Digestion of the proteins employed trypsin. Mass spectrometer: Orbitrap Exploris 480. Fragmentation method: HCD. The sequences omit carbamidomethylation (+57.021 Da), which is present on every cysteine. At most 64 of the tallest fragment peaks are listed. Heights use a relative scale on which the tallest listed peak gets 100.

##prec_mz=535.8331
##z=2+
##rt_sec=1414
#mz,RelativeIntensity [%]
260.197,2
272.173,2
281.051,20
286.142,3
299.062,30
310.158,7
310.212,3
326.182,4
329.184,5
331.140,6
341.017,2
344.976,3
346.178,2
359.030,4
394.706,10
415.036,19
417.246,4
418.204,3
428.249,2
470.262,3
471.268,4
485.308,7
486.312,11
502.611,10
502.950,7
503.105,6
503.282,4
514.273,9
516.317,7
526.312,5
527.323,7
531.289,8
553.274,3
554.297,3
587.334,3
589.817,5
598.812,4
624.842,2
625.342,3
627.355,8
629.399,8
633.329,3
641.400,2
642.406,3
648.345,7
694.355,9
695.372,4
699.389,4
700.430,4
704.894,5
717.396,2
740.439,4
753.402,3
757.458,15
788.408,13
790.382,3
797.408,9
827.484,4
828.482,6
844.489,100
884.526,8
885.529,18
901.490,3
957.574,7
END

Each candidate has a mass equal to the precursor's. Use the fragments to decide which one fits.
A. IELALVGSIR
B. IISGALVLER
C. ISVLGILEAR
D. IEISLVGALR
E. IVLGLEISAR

IISGALVLER, labeled B.

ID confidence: very high
Peak assignments:
mz,ion
417.25,y3 +LER
516.32,y4 +V
629.40,y5 +L
700.43,y6 +A
757.46,y7 +G
844.49,y8 +S
957.57,y9 +I
527.32,p-NH3 2+
329.18,int(ISGA)